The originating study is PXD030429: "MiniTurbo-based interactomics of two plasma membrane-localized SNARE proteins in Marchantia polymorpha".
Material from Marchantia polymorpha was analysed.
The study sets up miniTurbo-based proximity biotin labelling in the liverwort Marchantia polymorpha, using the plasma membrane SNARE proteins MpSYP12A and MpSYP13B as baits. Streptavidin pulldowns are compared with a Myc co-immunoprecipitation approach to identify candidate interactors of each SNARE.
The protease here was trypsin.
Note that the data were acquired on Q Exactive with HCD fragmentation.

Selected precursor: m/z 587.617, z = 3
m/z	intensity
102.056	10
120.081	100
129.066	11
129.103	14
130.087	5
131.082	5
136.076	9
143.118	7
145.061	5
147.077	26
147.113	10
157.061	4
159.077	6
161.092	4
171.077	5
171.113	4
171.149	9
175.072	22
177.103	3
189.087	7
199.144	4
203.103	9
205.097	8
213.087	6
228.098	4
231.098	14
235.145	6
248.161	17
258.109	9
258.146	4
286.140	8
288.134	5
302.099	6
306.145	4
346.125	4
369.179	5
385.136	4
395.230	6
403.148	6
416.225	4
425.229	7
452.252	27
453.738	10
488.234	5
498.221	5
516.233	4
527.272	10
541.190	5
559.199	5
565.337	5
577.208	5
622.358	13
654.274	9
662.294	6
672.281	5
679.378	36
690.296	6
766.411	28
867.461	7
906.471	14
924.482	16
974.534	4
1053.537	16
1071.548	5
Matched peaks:
m/z 147.113: y1
m/z 248.161: y2
m/z 395.230: y3
m/z 452.252: y4
m/z 565.337: y5
m/z 622.358: y6
m/z 679.378: y7
m/z 766.411: y8
m/z 867.461: y9
m/z 924.482: y10
m/z 1071.548: y11
m/z 175.072: b2
m/z 577.208: b6
m/z 690.296: b7
m/z 129.103: y1-H2O
m/z 130.087: y1-NH3
m/z 425.229: y9-H2O 2+
m/z 906.471: y10-H2O
m/z 453.738: y10-H2O 2+
m/z 1053.537: y11-H2O
m/z 527.272: y11-H2O 2+
m/z 157.061: b2-H2O
m/z 258.109: b3-H2O
m/z 559.199: b6-H2O
m/z 672.281: b7-H2O
m/z 147.077: a2
m/z 131.082: GT-CO internal
m/z 143.118: GI-CO internal
m/z 145.061: SG internal
m/z 159.077: GT internal
m/z 161.092: ST-CO internal
m/z 171.077: ST-H2O internal
m/z 171.113: GI internal
m/z 177.103: FG-CO internal
m/z 189.087: ST internal
m/z 203.103: TE-CO internal
m/z 205.097: FG internal
m/z 213.087: TE-H2O internal
m/z 231.098: TE internal
m/z 286.140: DGI internal
m/z 288.134: FGT-H2O internal
m/z 302.099: EDG internal
m/z 306.145: FGT internal
m/z 346.125: TED internal
m/z 403.148: TEDG internal
m/z 102.056: E immonium
m/z 120.081: F immonium
Proposed peptide: SSTEDGIFGTSGGIGFTK, 0.99
Modifications: none; Molecular formula: C76H117N19O29; Share of listed intensity explained: 85%; Cleavages seen: 13 of 17; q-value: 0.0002; Source protein: Uncharacterized protein (AXG93_424s1050, A0A176WDR9); Species: Marchantia polymorpha; Stretches of unproven order: T3-G6